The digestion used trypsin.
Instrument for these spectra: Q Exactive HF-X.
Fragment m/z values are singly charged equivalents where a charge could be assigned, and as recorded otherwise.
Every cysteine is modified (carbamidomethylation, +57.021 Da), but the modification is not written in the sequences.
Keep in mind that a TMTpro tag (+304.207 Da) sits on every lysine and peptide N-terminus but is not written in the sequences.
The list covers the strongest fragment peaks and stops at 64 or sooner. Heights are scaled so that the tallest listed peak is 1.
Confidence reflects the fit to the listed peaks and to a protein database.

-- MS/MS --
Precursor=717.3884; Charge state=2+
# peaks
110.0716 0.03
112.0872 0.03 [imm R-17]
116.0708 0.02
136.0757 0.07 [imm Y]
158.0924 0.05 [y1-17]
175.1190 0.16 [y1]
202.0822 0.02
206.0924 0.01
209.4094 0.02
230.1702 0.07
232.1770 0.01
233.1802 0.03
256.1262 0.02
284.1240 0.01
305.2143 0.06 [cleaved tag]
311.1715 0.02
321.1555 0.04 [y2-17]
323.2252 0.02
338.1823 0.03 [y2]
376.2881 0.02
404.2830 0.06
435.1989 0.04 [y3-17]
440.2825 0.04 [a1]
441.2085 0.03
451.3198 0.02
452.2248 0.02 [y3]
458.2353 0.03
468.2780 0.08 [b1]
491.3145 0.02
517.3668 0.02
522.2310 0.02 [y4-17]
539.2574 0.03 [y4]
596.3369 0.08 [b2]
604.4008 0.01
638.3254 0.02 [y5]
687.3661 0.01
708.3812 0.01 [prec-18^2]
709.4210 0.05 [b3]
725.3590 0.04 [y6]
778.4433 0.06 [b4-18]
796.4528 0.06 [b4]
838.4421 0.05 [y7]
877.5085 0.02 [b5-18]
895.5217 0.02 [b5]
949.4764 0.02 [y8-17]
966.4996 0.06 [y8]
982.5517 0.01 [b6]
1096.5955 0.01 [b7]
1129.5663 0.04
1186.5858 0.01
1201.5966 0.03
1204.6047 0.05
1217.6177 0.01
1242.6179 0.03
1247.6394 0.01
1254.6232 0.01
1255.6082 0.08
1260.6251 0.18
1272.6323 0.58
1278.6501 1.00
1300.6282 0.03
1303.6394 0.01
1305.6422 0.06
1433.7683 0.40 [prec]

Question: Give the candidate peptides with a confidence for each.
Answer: {"YQLSVSNYR": "99%"}

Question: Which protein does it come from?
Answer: Fibrinogen beta chain (FGB, A0A9F2RBZ6), residues 375 to 383.

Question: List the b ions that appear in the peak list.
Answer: b1, b2, b3, b4, b5, b6 and b7.

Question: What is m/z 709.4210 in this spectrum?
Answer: The peak at m/z 709.4210 belongs to b3, i.e. the first 3 residues (YQL), charge 1+.

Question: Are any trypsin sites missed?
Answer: Missed sites: 0.